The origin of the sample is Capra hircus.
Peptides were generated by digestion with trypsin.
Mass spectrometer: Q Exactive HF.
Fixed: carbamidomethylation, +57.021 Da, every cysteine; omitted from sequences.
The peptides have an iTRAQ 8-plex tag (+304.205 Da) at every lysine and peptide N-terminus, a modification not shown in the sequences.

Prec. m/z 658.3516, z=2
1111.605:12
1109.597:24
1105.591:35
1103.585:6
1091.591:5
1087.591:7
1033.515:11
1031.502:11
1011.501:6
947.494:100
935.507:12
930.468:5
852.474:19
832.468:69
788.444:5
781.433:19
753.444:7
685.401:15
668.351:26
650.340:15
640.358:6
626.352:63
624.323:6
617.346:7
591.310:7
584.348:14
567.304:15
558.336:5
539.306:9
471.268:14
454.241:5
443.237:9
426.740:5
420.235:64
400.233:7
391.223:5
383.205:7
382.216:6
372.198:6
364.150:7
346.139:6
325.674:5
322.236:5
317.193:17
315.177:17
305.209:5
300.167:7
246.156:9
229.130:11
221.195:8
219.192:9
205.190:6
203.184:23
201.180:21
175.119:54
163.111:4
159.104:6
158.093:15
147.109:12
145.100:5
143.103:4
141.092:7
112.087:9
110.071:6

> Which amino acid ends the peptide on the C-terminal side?
R, that is, arginine.

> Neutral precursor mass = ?
1314.689 Da; that is (m/z − 1.00728) times 2.

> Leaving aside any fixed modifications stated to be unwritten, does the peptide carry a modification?
Yep: oxidation on M6.

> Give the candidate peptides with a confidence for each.
DFTLAM[Oxidation]AAR
Probability: 99%

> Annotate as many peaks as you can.
112.09 → imm R-NH3
158.09 → y1-NH3
175.12 → y1
229.13 → y2-NH3
246.16 → y2
300.17 → y3-NH3
305.21 → cleaved tag
317.19 → y3
420.24 → b1
471.27 → y5-CH4SO
539.31 → a2
567.30 → b2
584.35 → y6-CH4SO
626.35 → p-CH4SO^2
640.36 → a3
650.34 → b3-H2O
668.35 → b3
685.40 → y7-CH4SO
753.44 → a4
781.43 → b4
832.47 → y8-CH4SO
852.47 → b5
935.51 → b6-CH4SO

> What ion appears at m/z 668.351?
m/z 668.351: b3, the first 3 residues (DFT), charge 1+.